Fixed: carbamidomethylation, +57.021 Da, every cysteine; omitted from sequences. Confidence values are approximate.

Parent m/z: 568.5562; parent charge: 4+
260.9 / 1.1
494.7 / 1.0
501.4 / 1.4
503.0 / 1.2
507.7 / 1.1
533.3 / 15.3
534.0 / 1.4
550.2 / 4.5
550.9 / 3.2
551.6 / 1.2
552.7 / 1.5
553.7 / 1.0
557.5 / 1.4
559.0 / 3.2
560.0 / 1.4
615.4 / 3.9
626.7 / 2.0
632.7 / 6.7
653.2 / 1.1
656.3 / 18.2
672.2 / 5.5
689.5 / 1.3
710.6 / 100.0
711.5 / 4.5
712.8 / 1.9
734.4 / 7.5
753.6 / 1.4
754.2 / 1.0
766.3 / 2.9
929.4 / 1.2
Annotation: 710.6 y18 3+ | 656.3 y17 3+ | 734.4 y19 3+ | 632.7 y16 3+ | 615.4 y11 2+ | 559.0 y10 2+ | 766.3 b7
Proposed peptide: AAYAEM[Oxidation]LYILDPSKKTEAIK
Chance of being right: 99%
Formula: C103H167N23O32S; Calculated mass: 2270.1868 Da; Error: +3.9 ppm; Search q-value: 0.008; Observed mass: 2270.196 Da; Order not fixed by the main ion series: E5-L7, Y8-I9, D11-K20

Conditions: Species sampled: Arabidopsis thaliana. Sample details: material: leaf; time: 6 weeks after germination; medium: soil, short-day; extract: Strep-Tactin XT affinity pull-down eluate. The proteins had been digested by trypsin. The measurements used Q Exactive HF as the mass spectrometer and CID for fragmentation. Fragment masses are of low resolution, good to about 0.5 m/z.